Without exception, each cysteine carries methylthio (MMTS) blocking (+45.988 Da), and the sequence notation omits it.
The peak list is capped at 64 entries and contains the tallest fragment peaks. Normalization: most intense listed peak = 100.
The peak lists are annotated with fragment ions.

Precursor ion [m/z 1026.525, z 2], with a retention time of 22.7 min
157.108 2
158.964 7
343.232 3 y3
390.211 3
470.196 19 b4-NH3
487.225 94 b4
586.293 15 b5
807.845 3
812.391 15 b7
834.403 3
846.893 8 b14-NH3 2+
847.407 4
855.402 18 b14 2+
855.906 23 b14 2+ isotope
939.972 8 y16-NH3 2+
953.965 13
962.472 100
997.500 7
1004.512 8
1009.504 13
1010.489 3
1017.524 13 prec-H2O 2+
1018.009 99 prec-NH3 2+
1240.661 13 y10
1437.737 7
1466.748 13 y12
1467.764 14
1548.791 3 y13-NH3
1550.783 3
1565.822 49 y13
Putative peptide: RNTDVPESQQNFHRPVK
Conf.: highly likely, 90%
Molecular formula: C87H138N30O28
Share of listed intensity explained: 67%
Bonds covered: 4 of 16
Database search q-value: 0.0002
Measured neutral mass: 2051.035 Da
Residues whose order the peaks leave open: R1-D4, P6-E7, S8-R14, P15-K17

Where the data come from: The sample was taken from Homo sapiens. Experimental condition: strain: HEK293T; material: cells (anti-FLAG immunoprecipitate); time: 48 h after transfection; extract: glycine eluate, trypsin digest. Enzyme: trypsin. The measurements used Q Exactive as the mass spectrometer and HCD for fragmentation.